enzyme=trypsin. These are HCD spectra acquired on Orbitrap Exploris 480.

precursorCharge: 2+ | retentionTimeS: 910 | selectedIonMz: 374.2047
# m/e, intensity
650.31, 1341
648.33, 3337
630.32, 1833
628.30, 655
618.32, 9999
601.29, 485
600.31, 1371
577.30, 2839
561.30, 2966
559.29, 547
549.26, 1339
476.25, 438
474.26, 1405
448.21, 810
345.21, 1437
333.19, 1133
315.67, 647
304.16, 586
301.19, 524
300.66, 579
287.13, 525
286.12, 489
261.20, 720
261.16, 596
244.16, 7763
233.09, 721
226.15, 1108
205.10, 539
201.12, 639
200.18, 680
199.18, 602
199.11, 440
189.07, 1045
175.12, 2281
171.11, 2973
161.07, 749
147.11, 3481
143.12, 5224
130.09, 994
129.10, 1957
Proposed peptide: VATMTPK (very strong, 99%)
Modifications: none; Elemental formula: C32H58N8O10S; Monoisotopic mass: 746.3997 Da; Mass error: -6.4 ppm; Intensity explained: 54%; Cleavages seen: 6 of 6; Stretches of unproven order: none
Peak annotations:
147.11 y1
244.16 y2
345.21 y3
476.25 y4
577.30 y5
648.33 y6
171.11 b2
129.10 y1-H2O
130.09 y1-NH3
226.15 y2-H2O
559.29 y5-H2O
630.32 y6-H2O
315.67 y6-H2O²⁺
143.12 a2
199.11 int TP
205.10 int TM-CO
233.09 int TM